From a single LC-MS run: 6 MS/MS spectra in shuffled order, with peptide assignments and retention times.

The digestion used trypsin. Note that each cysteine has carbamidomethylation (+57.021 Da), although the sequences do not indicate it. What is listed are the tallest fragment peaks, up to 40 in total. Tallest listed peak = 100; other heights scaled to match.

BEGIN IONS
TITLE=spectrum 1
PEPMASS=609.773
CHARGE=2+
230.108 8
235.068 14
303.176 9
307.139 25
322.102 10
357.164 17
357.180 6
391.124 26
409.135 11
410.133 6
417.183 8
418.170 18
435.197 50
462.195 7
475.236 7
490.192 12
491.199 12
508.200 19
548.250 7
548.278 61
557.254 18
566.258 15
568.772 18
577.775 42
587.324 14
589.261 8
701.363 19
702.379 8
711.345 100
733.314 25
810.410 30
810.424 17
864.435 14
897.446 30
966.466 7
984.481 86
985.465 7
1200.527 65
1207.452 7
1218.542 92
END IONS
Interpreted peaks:
- 711.345: y5
- 1218.542: parent
- 984.481: y8
- 548.278: y4
- 435.197: y3
- 577.775: parent-CH4SO++
- 897.446: y7
- 391.124: b4-H2O
- 307.139: y2
- 508.200: b5
- 418.170: y3-NH3
- 557.254: y9-H2O++
- 810.424: y6
- 566.258: y9++
- 235.068: b2
- 490.192: b5-H2O
- 409.135: b4
- 322.102: b3
- 966.466: y8-H2O
Peptide: SM[Oxidation]SSVYLQCK
Probability: 99%
Runners-up: n/a
Retention time: 11.1 min

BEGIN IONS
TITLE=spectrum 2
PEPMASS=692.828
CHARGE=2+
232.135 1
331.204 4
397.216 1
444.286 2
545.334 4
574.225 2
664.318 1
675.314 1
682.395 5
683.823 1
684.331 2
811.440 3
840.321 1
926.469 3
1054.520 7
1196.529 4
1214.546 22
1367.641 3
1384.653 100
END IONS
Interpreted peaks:
- 1384.653: parent
- 1214.546: y11
- 1054.520: y10
- 682.395: y6
- 545.334: y5
- 1196.529: y11-H2O
- 331.204: y3
- 926.469: y8
- 811.440: y7
- 444.286: y4
- 684.331: parent-H2O++ iso1
- 574.225: b6
- 683.823: parent-H2O++
- 840.321: b8
- 397.216: y7-H2O++
- 664.318: y12++
- 232.135: y2
Peptide: GLCGADEHTIVGR
Probability: 99%
Runners-up: n/a
Retention time: 16.5 min

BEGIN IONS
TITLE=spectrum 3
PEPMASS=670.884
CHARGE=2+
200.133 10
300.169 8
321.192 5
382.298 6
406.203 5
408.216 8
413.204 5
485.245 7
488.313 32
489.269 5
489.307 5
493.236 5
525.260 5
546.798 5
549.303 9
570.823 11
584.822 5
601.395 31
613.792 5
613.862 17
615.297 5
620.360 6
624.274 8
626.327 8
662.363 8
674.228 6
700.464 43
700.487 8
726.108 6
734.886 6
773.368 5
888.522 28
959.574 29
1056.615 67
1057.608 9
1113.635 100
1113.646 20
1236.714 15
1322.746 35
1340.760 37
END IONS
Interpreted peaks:
- 1056.615: y10
- 700.464: y6
- 1340.760: parent
- 488.313: y4
- 601.395: y5
- 959.574: y9
- 888.522: y8
- 1113.646: y11
- 613.862: y12++
- 624.274: b7-NH3
- 662.363: parent-NH3++
- 493.236: b6-NH3
Peptide: NIGPAGMVISIIR
Probability: 99%
Runners-up: n/a
Retention time: 72.7 min

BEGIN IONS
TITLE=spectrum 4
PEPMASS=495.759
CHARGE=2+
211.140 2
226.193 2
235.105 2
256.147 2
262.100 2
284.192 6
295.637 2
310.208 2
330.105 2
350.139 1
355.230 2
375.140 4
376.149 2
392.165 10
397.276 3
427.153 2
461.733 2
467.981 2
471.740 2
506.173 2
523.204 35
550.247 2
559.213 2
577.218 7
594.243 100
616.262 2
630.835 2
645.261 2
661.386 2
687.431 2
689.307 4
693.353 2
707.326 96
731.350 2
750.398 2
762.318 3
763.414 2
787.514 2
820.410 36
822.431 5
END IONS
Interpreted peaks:
- 594.243: y5
- 707.326: y6
- 820.410: y7
- 523.204: y4
- 392.165: y3
- 577.218: y5-NH3
- 284.192: b3
- 375.140: y3-NH3
- 397.276: b4
- 506.173: y4-NH3
Peptide: AVILAMGCR
Probability: 99%
Runners-up: n/a
Retention time: 28.4 min

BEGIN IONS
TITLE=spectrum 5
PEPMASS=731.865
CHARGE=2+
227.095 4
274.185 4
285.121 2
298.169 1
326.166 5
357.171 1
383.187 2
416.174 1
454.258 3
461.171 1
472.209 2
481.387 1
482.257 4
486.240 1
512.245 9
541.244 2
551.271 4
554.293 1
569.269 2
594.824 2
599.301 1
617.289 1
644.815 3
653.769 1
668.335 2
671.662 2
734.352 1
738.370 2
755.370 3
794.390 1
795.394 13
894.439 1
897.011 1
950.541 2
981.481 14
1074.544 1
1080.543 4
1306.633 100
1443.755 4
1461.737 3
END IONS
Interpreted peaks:
- 1306.633: y11
- 981.481: y8
- 795.394: y7
- 512.245: PEVW internal
- 326.166: VPE internal
- 1080.543: y9
- 482.257: b5
- 274.185: y2
- 644.815: y11-H2O++
- 738.370: y6
- 383.187: b4
- 569.269: PEVWG internal
- 668.335: b6
- 794.390: b8-H2O
Peptide: GVPEVWGSVYDVR
Probability: 99%
Runners-up: n/a
Retention time: 58.4 min

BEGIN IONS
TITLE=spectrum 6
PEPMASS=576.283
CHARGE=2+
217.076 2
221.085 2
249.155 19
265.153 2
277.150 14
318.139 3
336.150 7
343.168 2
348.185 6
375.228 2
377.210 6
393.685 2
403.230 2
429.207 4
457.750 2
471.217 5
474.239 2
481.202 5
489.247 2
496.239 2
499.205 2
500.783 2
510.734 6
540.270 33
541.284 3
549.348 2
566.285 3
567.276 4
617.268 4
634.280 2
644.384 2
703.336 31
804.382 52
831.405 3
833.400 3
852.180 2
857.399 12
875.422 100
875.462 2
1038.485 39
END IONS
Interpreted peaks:
- 875.422: y7
- 804.382: y6
- 1038.485: y8
- 540.270: y4
- 703.336: y5
- 249.155: a2
- 277.150: b2
- 857.399: y7-H2O
- 336.150: YAT internal
- 348.185: b3
- 377.210: y3
- 510.734: y8-H2O++
- 429.207: y7-H2O++
- 567.276: parent-H2O++
- 343.168: y5-H2O++
- 393.685: y6-H2O++
Peptide: IYATYYTTR
Probability: 99%
Runners-up: n/a
Retention time: 20.2 min